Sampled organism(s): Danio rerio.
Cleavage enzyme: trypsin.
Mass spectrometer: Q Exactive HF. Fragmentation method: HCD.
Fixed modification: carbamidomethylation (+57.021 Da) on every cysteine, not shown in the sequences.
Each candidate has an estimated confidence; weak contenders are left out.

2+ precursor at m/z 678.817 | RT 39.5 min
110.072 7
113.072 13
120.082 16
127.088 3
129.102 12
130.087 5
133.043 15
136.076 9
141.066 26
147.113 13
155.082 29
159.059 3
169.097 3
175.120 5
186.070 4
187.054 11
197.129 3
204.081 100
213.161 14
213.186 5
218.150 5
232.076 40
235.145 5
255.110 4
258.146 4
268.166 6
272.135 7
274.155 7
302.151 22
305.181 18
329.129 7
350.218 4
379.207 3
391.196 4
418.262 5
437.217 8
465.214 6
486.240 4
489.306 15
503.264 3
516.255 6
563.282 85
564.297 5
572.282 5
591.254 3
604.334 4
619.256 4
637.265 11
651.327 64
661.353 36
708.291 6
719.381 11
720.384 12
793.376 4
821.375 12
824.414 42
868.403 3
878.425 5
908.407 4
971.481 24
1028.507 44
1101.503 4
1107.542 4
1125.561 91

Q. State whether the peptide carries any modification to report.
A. No modification to report.

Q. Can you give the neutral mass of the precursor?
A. 1355.619 Da, obtained as 2 × (m/z − 1.00728).

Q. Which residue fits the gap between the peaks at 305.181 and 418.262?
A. It works out to 113.081, which fits leucine or isoleucine (L/I) (residue mass 113.084).

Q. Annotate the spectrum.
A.
147.11	y1 +K
218.15	y2 +A
305.18	y3 +S
418.26	y4 +I
489.31	y5 +A
604.33	y6 +D
661.35	y7 +G
824.41	y8 +Y
971.48	y9 +F
486.24	y9++
1028.51	y10 +G
1125.56	y11 +P
563.28	y11++
232.08	b2 +CA
329.13	b3 +P
129.10	y1-H2O
130.09	y1-NH3
1107.54	y11-H2O
133.04	a1
204.08	a2
127.09	int(PG-CO)
155.08	int(PG)
169.10	int(AP)
302.15	int(PGF)
465.21	int(PGFY)
637.27	int(PGFYGD)
120.08	imm. F
136.08	imm. Y

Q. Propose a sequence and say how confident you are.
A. CAPGFYGDAISAK
Certainty: near certain, 99%

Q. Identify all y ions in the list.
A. y1, y2, y3, y4, y5, y6, y7, y8, y9, y10 and y11.

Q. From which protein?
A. Laminin alpha 4 (lama4, Q2TJF5), residues 192 to 204.

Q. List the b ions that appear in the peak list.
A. b2 and b3.

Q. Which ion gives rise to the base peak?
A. That's a2 at m/z 204.081, in other words the first 2 residues (CA), charge 1+, minus CO.